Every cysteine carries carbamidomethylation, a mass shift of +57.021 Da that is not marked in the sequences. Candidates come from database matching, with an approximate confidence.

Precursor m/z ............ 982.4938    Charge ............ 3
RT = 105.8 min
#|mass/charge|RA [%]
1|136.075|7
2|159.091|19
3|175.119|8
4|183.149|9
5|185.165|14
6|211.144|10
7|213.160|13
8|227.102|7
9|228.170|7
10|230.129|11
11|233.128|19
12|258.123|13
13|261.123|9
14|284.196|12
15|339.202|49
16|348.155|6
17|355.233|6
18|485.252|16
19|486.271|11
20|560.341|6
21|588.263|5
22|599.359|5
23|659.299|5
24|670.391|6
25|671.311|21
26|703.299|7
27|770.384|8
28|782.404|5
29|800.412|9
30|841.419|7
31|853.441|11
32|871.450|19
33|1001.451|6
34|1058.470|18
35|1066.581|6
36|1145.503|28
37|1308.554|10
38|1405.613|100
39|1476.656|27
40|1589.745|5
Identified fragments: 175.119: y1, 485.252: y3, 671.311: y5, 770.384: y6, 841.419: y7, 1001.451: y8, 1058.470: y9, 1145.503: y10, 1405.613: y12, 1476.656: y13, 1589.745: y14, 213.160: b2, 284.196: b3, 355.233: b4, 800.412: b9, 871.450: b10, 782.404: b9-H2O, 853.441: b10-H2O, 185.165: a2, 183.149: internal-PL-CO, 211.144: internal-PL, 233.128: internal-PY-CO, 261.123: internal-PY, 339.202: internal-PLQ, 348.155: internal-PYS, 486.271: internal-PLQF, 599.359: internal-PLQFL, 670.391: internal-PLQFLA, 136.075: Y immonium
Peptide matches:
1) IVAATASDAAPLQFLAPYSGCAVGEYFR - 99%
Mods: only the fixed ones
Molecular formula: C134H201N33O40S
Error: +5.6 ppm
Share of listed intensity explained: 83%
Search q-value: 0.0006
Protein match: ATP synthase subunit alpha (PANT1444_LOCUS12578, A0A7S0HS29)
Location: 283-310
Organism: Phaeocystis antarctica
Neutral mass: 2944.460 Da
Specificity: one end was not made by the enzyme

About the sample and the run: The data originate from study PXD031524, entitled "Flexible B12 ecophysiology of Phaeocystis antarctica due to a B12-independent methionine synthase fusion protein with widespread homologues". Sample organism: Phaeocystis antarctica. The enzyme used for digestion was trypsin. The instrument in this experiment was Q Exactive.